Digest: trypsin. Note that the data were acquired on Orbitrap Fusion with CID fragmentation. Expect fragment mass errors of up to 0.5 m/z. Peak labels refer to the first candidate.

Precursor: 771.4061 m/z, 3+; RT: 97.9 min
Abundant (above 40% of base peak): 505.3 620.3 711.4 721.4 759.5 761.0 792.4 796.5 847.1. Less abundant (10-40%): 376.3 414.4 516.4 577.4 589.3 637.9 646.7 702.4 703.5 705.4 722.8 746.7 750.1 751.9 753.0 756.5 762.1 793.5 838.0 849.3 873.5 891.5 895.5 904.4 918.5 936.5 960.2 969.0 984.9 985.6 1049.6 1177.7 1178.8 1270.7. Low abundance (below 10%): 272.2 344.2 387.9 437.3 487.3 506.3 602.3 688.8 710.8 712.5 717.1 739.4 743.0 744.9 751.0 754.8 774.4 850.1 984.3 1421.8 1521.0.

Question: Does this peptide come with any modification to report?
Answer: Yes, it is modified: a TMT 6/10/11-plex tag on the N-terminus and a TMT 6/10/11-plex tag on K17.

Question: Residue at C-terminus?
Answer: K, lysine.

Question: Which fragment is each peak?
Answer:
mz,ion
376.3,y1
505.3,y2
620.3,y3
721.4,y4
792.4,y5
891.5,y6
688.8,y10^2
414.4,b2
577.4,b3
705.4,b4
936.5,b7
1049.6,b8
1177.7,b9
589.3,b9^2
646.7,b10^2
1421.8,b11
711.4,b11^2
761.0,b12^2
796.5,b13^2
847.1,b14^2
904.4,b15^2
969.0,b16^2
487.3,y2-H2O
602.3,y3-H2O
774.4,y5-H2O
873.5,y6-H2O
437.3,y6-H2O^2
918.5,b7-H2O
516.4,b8-H2O^2
637.9,b10-H2O^2
702.4,b11-H2O^2
751.9,b12-H2O^2
838.0,b14-H2O^2
895.5,b15-H2O^2
960.2,b16-H2O^2
506.3,y2 isotope
793.5,y5 isotope
1178.8,b9 isotope

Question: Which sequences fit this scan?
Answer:
1) (tmt)-ALYQGSSLQDEVATDEK(tmt) (prob. 99%)